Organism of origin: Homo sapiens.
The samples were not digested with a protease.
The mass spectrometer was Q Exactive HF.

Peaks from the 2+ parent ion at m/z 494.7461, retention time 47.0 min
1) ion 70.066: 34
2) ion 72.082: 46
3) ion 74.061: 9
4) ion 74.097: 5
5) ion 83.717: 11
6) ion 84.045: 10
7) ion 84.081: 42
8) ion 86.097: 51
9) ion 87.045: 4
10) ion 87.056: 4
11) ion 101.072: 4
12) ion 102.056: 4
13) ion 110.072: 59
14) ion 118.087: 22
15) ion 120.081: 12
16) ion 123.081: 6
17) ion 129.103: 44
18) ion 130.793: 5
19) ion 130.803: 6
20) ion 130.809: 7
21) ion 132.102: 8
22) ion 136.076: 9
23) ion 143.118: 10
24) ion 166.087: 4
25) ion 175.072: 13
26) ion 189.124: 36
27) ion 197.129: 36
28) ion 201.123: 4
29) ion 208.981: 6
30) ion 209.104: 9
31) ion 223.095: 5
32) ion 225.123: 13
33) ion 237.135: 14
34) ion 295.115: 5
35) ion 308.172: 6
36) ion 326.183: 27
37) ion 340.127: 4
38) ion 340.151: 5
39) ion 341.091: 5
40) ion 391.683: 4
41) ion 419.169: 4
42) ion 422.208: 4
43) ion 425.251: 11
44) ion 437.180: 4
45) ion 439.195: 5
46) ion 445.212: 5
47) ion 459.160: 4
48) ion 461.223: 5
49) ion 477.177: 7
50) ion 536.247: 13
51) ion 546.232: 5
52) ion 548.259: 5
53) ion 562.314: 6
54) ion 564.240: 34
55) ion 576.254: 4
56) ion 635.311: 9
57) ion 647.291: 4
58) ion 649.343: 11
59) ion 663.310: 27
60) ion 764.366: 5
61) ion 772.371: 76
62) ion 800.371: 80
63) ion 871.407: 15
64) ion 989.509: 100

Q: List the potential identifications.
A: {"[Gln->pyro-Glu]-QLDSHVHAV": 0.99}

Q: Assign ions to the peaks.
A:
72.082 Imm-V
84.045 a_1
86.097 Imm-L/I
101.072 Imm-Q
110.072 Imm-H
118.087 y_1
189.124 y_2
197.129 a_2
209.104 int HA
225.123 b_2
237.135 int HV
308.172 y_3-H2O
326.183 y_3
340.127 int DSH
340.151 b_3
391.683 b_7-H2O++
425.251 y_4
439.195 int DSHV
461.223 int SHVH
536.247 a_5
546.232 b_5-H2O
562.314 y_5
564.240 b_5
635.311 a_6
649.343 y_6
663.310 b_6
764.366 y_7
772.371 a_7
800.371 b_7
871.407 b_8

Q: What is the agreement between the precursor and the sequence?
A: We calculate m/z 494.7460, so the error is +0.3 ppm.

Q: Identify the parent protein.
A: SNARE-associated protein Snapin (SNAPIN, O95295), residues 39 to 47.